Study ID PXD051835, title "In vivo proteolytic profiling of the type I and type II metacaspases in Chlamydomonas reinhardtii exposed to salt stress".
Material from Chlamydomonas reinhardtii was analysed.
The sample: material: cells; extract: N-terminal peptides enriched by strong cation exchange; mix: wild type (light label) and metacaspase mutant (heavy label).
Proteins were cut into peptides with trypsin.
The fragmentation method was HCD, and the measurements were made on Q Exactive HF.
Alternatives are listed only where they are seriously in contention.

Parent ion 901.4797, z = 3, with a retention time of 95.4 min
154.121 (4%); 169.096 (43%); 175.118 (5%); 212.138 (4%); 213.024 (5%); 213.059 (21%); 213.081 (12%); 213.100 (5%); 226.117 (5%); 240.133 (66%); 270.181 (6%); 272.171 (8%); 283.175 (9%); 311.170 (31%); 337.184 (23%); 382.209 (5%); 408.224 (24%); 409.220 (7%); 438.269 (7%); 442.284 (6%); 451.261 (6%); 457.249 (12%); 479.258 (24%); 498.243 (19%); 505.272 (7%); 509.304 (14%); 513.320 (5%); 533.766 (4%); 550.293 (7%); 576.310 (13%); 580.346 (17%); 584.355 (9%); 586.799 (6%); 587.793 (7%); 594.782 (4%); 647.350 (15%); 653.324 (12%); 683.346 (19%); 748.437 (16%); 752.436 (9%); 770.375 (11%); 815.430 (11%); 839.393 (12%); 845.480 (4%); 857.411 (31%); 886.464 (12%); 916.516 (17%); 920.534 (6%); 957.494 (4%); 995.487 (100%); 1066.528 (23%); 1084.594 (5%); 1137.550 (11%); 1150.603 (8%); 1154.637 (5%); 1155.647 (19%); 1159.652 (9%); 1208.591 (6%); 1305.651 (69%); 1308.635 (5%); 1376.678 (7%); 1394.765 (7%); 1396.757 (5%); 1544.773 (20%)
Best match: AAAPAPAPAAAPPPPRQPAADPAMTVAAR
Confidence in the match: 45%
Could also be: DVLTKLHLQQHSPGAAAYAAERVAR (5%)
Peaks accounted for for the first candidate: 175.118 [y1] | 283.175 [a4] | 311.170 [b4] | 382.209 [b5] | 451.261 [a6] | 479.258 [b6] | 550.293 [b7] | 647.350 [b8] | 815.430 [b18^2] | 886.464 [b20^2] | 957.494 [y19^2]